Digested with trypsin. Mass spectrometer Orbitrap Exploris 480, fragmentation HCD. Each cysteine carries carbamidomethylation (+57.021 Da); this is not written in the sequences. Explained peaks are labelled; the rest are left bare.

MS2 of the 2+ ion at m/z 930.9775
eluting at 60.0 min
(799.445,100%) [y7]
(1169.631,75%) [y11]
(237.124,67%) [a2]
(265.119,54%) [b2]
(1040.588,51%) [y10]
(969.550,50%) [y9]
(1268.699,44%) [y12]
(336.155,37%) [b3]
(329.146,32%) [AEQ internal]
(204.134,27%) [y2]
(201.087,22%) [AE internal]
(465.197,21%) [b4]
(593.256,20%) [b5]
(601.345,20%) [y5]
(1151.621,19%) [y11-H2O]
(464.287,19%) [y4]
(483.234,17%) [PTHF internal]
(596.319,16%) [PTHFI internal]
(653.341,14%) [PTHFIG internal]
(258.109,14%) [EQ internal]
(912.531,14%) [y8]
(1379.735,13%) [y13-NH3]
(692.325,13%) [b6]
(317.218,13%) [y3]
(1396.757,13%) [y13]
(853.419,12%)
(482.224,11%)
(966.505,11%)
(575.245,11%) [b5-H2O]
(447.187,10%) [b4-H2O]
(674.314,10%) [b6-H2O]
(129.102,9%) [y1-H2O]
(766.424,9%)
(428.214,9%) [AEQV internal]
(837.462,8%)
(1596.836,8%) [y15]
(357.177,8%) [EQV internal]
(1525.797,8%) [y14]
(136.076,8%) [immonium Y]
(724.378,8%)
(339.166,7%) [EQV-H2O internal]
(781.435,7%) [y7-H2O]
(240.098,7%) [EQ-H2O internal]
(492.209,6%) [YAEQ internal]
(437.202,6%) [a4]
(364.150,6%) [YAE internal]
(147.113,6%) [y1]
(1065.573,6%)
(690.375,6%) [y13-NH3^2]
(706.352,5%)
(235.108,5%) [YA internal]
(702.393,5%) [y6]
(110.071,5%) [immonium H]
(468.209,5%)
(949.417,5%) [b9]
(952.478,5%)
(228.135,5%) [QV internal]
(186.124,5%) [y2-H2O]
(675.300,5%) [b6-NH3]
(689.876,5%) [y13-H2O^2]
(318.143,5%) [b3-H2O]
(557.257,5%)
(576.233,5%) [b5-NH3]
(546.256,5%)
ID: TYAEQVEAGLPTHFIGK
Match confidence: secure
Modified residues: none; Elemental formula: C85H129N21O26; Backbone bonds with an ion: 15 of 16; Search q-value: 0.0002; Order taken from the database: T1-Y2